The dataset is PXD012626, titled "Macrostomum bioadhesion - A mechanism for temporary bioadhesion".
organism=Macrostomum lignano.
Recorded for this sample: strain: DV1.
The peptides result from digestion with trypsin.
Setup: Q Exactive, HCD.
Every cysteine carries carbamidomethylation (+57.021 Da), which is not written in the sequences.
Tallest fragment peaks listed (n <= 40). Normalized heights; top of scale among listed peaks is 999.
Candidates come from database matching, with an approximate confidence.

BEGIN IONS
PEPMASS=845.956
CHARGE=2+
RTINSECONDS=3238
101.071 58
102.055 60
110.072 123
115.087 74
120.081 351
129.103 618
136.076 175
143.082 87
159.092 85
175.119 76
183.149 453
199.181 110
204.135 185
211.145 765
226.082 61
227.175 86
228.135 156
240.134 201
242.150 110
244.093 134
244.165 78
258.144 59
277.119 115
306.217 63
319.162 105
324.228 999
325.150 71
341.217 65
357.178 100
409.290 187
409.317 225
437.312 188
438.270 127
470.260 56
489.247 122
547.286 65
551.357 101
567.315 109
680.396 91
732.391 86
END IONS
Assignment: AAEKFVDSVLQAIDGK
Conf.: 40%
Other possibilities: n/a
Explained peaks: Imm-Q at 101.07, Imm-E at 102.06, a2+ at 115.09, Imm-F at 120.08, y1-H2O+ at 129.10, b2+ at 143.08, y2+ at 204.14, y3+ at 319.16, b5+ at 547.29